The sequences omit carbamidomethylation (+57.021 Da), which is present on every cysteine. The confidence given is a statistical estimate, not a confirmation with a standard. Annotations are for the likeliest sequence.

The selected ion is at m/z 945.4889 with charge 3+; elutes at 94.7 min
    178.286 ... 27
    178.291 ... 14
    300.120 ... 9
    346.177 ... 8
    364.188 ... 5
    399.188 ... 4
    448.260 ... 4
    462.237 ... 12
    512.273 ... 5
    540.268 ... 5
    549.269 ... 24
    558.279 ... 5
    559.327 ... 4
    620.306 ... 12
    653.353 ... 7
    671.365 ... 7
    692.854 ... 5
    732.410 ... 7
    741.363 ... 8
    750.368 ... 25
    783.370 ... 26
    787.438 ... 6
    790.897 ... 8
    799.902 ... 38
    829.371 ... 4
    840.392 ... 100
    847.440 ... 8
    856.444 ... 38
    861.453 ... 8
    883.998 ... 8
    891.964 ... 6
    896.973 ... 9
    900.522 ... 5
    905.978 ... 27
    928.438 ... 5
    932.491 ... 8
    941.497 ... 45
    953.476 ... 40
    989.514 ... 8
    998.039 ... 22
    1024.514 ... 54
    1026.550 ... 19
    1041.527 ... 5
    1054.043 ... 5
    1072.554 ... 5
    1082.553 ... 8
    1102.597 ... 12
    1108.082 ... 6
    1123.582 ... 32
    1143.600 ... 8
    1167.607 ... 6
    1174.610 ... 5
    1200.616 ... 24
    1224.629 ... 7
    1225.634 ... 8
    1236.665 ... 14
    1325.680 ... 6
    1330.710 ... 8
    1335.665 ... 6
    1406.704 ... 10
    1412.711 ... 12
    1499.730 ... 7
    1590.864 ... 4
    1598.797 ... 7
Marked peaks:
462.237: y3 +WEK
549.269: y4 +S
620.306: y5 +A
783.370: y6 +Y
840.392: y7 +G
953.476: y8 +L
1024.514: y9 +A
1123.582: y10 +V
1236.665: y11 +L
1054.043: y19++
1082.553: y20++ +G
558.279: b5
671.365: b6 +L
1072.554: b10
1200.616: b11 +Q
692.854: b13++ +PS
1499.730: b14 +D
750.368: b14++
1598.797: b15 +V
799.902: b15++
856.444: b16++ +L
905.978: b17++ +V
941.497: b18++ +A
998.039: b19++ +L
1026.550: b20++ +G
1108.082: b21++ +Y
1143.600: b22++ +A
540.268: b5-H2O
653.353: b6-H2O
741.363: b14-H2O++
790.897: b15-H2O++
847.440: b16-H2O++
896.973: b17-H2O++
932.491: b18-H2O++
1335.665: b25-H2O++
300.120: PSD internal
399.188: PSDV internal
512.273: PSDVL internal
Best hit: DVLETLGTDKQPSDVLVALGYASWEK
Match confidence: 99%
Mods: none | Calculated monoisotopic mass: 2833.4386 Da | Mass error: +2.2 ppm | Matched intensity: 77% | Backbone bonds with an ion: 16 of 25 | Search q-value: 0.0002 | Protein match: UPF0301 protein YqgE (yqgE, Q8XCW1) | Location: 110-135 | Measured neutral mass: 2833.445 Da

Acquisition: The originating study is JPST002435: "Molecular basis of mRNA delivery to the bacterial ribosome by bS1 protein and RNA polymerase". Sample origin: Escherichia coli. Recorded for this sample: fraction: peptide SEC fraction 8. The digest was prepared with trypsin. MS instrument: Orbitrap Fusion Lumos | fragmentation: HCD.